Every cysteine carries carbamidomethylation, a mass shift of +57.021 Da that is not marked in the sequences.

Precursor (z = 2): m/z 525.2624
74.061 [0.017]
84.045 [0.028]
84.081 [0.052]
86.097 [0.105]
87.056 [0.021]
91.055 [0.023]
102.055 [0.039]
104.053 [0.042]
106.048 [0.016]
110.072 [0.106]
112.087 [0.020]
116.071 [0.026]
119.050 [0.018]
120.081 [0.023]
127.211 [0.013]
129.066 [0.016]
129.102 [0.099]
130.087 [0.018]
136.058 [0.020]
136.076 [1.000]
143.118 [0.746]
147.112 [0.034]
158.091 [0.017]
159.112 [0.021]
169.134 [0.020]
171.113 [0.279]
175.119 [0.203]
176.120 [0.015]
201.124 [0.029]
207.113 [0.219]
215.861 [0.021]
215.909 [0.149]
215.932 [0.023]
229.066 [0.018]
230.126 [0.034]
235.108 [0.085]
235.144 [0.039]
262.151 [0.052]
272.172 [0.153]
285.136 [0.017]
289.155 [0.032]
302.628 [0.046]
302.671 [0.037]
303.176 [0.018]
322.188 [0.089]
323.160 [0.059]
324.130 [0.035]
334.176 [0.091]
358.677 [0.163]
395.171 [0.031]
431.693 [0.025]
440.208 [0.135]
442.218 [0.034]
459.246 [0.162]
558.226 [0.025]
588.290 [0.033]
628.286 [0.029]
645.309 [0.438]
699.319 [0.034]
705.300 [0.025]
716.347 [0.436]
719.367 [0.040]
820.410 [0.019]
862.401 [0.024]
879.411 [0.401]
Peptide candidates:
- AVYAGEHFR, 99%
Mods: none
Elemental formula: C48H68N14O13
Backbone bonds with an ion: 7 of 8
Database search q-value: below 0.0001
Precursor neutral mass: 1048.510 Da
Explained peaks: 84.045 -> immonium E-H2O, 102.055 -> immonium E, 110.072 -> immonium H, 112.087 -> immonium R-NH3, 120.081 -> immonium F, 129.066 -> internal-AG, 136.076 -> immonium Y, 143.118 -> a2, 158.091 -> y1-NH3, 171.113 -> b2, 175.119 -> y1, 207.113 -> internal-YA-CO, 235.108 -> internal-YA, 285.136 -> internal-HF, 322.188 -> y2, 323.160 -> y5 2+, 324.130 -> internal-GEH, 334.176 -> b3, 358.677 -> y6 2+, 395.171 -> internal-AGEH, 431.693 -> y7-NH3 2+, 440.208 -> y7 2+, 442.218 -> y3-NH3, 459.246 -> y3, 588.290 -> y4, 628.286 -> y5-NH3, 645.309 -> y5, 699.319 -> y6-NH3, 716.347 -> y6, 879.411 -> y7

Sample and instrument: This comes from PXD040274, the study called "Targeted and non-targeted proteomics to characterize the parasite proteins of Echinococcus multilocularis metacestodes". The specimen is from Echinococcus multilocularis. Recorded for this sample: material: metacestode vesicle tissue; method: nanoLC C18, Q Exactive, data-dependent label-free. Enzyme used for proteolysis: trypsin. Fragmentation technique: HCD.